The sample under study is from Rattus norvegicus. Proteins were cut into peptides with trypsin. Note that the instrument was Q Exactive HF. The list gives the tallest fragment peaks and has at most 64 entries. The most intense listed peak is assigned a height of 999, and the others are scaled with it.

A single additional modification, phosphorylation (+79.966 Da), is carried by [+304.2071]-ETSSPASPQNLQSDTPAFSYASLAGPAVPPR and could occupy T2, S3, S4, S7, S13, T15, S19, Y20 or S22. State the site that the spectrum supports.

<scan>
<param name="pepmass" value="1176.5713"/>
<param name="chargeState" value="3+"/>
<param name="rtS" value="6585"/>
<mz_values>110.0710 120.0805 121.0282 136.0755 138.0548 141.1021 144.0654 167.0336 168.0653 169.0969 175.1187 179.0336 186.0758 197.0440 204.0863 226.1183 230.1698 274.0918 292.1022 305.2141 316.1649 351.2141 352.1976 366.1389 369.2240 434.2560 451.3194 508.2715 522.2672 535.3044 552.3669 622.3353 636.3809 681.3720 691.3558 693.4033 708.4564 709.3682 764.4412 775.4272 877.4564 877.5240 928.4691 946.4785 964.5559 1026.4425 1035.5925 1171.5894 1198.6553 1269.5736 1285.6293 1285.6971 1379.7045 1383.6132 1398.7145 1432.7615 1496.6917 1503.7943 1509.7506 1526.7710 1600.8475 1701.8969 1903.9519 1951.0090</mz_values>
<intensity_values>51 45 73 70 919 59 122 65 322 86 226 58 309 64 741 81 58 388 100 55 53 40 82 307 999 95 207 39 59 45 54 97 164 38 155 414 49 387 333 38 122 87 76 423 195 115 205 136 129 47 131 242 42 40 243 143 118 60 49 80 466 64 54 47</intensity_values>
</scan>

The ion evidence from b4 at 709.3682 and b6 at 877.4564 matches a modified S7 and not a modification on S4. It is S7, and not S3, that fits b3 at 622.3353, b4 at 709.3682 and b6 at 877.4564. Supporting ion data: b3 at 622.3353, b4 at 709.3682 and b6 at 877.4564. Fit: S7, not T2. The modification is placed on S7, which gives [+304.2071]-ETSSPAS[+79.9663]PQNLQSDTPAFSYASLAGPAVPPR.

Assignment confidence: 99%
Fragment annotation: 120.0805 (imm. F), 136.0755 (imm. Y), 141.1021 (int. PA-CO), 169.0969 (int. PA), 175.1187 (y1), 226.1183 (int. PQ), 305.2141 (cleaved tag), 316.1649 (int. PAF), 351.2141 (y3-H2O), 352.1976 (y3-NH3), 369.2240 (y3), 434.2560 (b1), 535.3044 (b2), 622.3353 (b3), 636.3809 (y6), 681.3720 (a4), 691.3558 (b4-H2O), 693.4033 (y7), 709.3682 (b4), 764.4412 (y8), 877.4564 (b6), 877.5240 (y9), 946.4785 (b7-H3PO4), 964.5559 (y10), 1026.4425 (b7-H2O), 1035.5925 (y11), 1171.5894 (b9-H3PO4), 1198.6553 (y12), 1269.5736 (b9), 1285.6293 (b10-H3PO4), 1285.6971 (y13), 1383.6132 (b10), 1398.7145 (b11-H3PO4), 1432.7615 (y14), 1496.6917 (b11), 1503.7943 (y15), 1526.7710 (b12-H3PO4), 1600.8475 (y16), 1701.8969 (y17), 1903.9519 (y19)